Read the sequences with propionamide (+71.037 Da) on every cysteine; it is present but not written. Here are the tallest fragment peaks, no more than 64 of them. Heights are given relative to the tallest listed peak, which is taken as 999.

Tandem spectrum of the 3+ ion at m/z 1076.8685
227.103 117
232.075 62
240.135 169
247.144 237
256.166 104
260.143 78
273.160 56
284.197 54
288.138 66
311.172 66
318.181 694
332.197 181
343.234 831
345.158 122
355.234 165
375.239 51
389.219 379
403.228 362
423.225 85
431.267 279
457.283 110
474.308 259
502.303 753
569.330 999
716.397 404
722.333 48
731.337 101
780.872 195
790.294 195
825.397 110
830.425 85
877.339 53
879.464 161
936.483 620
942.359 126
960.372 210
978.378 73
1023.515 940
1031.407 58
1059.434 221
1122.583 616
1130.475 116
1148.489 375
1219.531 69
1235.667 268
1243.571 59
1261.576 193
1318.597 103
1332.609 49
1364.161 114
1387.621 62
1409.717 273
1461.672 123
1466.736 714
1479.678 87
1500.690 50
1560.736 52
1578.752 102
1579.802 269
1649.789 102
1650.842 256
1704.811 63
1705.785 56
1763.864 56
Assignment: VFALAPGCGTTSDSTVALGCLVSGYFPEPVK (very strong, 99%)
Elemental formula: C145H226N34O45S2
Calculated mass: 3227.5883 Da
Share of listed intensity explained: 70%
Cleavages seen: 18 of 30
Order taken from the database: V1-F2, P6-C8, G9-T15, P27-E28, P29-K31
Ion assignments: y3 = 343.234, y5 = 569.330, y6 = 716.397, y7 = 879.464, y8 = 936.483, y9 = 1023.515, y10 = 1122.583, y11 = 1235.667, y12 = 1409.717, y13 = 1466.736, y15 = 1650.842, y26(2+) = 1364.161, b2 = 247.144, b3 = 318.181, b4 = 431.267, b5 = 502.303, b8 = 830.425, b15 = 1479.678, b16 = 1578.752, b17 = 1649.789, b15-H2O = 1461.672, b16-H2O = 1560.736, a5 = 474.308, internal PE = 227.103, internal GC = 232.075, internal ALA = 256.166, internal CL-CO = 260.143, internal VAL = 284.197, internal CL = 288.138, internal FAL = 332.197, internal LGC = 345.158, internal PEPV = 423.225

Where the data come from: Enzyme: trypsin. Instrument: Orbitrap Exploris 240, HCD.